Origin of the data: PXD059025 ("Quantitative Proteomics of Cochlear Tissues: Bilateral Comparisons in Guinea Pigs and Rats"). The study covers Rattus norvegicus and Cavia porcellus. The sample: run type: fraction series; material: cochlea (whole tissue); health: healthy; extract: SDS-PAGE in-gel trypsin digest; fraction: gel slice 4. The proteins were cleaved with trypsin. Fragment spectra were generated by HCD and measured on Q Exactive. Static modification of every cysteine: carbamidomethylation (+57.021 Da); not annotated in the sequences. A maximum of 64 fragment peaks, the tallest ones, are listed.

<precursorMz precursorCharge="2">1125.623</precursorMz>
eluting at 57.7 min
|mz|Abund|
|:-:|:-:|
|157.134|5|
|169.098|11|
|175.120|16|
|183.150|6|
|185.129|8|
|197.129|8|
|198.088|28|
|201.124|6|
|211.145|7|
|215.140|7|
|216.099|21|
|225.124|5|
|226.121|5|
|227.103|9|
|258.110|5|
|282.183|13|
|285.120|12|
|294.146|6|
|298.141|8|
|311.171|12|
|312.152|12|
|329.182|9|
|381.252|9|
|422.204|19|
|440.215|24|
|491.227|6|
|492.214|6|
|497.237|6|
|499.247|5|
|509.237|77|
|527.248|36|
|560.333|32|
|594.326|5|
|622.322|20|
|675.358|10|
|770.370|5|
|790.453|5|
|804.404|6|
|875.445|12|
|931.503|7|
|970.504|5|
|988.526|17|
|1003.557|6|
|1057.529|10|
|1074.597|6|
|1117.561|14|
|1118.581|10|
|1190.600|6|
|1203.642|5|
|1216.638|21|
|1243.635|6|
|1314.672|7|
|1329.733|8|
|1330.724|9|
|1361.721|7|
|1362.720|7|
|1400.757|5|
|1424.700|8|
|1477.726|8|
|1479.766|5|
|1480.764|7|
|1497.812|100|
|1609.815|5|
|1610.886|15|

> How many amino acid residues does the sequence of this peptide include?
It has 20 residues.

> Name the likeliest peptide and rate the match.
1) [Gln->pyro-Glu]-QLSQSLLPAIVELAEDAKWR	very high

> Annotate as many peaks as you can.
internal-AI-CO 157.134
internal-PA 169.098
y1 175.120
internal-LP-CO 183.150
internal-AI 185.129
a2 197.129
internal-SQ-H2O 198.088
internal-LS 201.124
internal-LP 211.145
internal-SQ 216.099
b2 225.124
internal-LPA 282.183
b3-H2O 294.146
internal-LSQ-H2O 311.171
internal-LSQ 329.182
internal-PAIV 381.252
b4-H2O 422.204
b4 440.215
b5-H2O 509.237
b5 527.248
y4 560.333
b6-H2O 622.322
y5 675.358
y6 804.404
y7 875.445
y8 988.526
y9 1117.561
y10 1216.638
y11 1329.733
y12 1400.757
y13 1497.812
y14 1610.886

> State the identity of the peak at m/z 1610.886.
Ion y14 is the peak at m/z 1610.886: the last 14 residues (LPAIVELAEDAKWR), charge 1+.